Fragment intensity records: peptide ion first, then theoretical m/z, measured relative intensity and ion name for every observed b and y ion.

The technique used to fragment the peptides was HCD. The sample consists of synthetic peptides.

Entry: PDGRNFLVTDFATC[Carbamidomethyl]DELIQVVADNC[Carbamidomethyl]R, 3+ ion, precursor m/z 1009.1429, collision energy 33
175.119	48	y1
449.193	49	y3
558.278	25	b10++
564.219	24	y4
635.257	60	y5
734.325	83	y6
800.405	30	b7
833.393	56	y7
855.383	17	b15++
899.473	30	b8
919.904	25	b16++
961.452	100	y8
1000.521	38	b9
1074.536	76	y9
1115.548	37	b10
1316.663	42	y11
1333.654	20	b12

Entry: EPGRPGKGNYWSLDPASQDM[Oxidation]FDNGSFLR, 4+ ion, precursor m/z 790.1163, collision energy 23
175.119	21	y1
284.124	3	b3
288.203	15	y2
435.271	16	y3
440.225	7	b4
478.235	6	y8++
522.303	13	y4
551.753	11	y9++
552.271	8	b15+++
579.325	42	y5
604.960	5	b17+++
609.266	13	y10++
621.804	3	b11++
673.296	10	y11++
685.989	14	b19+++
693.368	45	y6
716.812	14	y12++
721.862	10	b13++
735.001	8	b20+++
779.376	100	b14++
800.857	11	y14++
808.395	83	y7
827.902	3	b15++
863.421	63	b16++
874.396	2	y23+++
879.387	3	b24+++
906.937	28	b17++
955.463	65	y8
970.966	12	b18++
1028.480	21	b19++
1056.522	3	b10
1101.997	12	b20++
1102.499	41	y9
1217.526	27	y10
1218.532	19	y21++
1282.579	2	y22++
1345.584	2	y11
1432.616	3	y12
1557.745	5	b14

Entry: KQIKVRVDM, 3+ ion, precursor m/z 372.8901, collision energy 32
150.058	56	y1
257.161	13	b2
265.085	15	y2
370.245	15	b3
374.213	5	y6++
377.258	4	b6++
430.755	4	y7++
484.306	11	b8++
494.784	5	y8++
520.255	59	y4
619.323	100	y5
747.418	59	y6